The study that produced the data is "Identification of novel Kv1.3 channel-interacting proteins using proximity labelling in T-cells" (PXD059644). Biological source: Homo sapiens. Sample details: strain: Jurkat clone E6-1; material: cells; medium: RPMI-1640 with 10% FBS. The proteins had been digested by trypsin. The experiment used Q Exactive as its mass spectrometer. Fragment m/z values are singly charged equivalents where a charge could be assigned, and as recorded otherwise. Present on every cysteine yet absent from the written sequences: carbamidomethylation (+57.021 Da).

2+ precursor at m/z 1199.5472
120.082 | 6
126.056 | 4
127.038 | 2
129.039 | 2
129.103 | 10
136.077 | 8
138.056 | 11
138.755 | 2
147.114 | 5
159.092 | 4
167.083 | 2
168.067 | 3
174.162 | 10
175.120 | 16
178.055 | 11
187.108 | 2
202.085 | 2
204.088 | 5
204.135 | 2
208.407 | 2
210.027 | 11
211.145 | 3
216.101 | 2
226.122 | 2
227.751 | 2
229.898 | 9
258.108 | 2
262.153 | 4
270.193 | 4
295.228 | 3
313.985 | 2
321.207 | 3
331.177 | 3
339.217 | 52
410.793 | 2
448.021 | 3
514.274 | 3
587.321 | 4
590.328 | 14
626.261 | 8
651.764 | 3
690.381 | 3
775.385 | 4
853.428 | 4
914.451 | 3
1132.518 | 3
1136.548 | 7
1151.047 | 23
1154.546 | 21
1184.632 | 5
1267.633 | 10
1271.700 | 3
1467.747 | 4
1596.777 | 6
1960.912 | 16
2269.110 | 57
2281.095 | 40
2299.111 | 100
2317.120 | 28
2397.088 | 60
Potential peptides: {"NSVDEQEETVISYESTPEVSR": "90%"}
Molecular formula: C99H156N26O43 | Matched intensity: 13% | Bond coverage: 8 of 20 | From protein: Pleckstrin homology domain-containing family A member 5 (PLEKHA5, Q9HAU0) | Residues: 1059-1079 | Taxon: Homo sapiens | Measured neutral mass: 2397.080 Da
Explained peaks: 136.077 [Imm-Y] | 175.120 [y1] | 202.085 [b2] | 262.153 [y2] | 587.321 [y5] | 1136.548 [y10-H2O] | 1154.546 [y10] | 1267.633 [y11] | 1467.747 [y13] | 1596.777 [y14]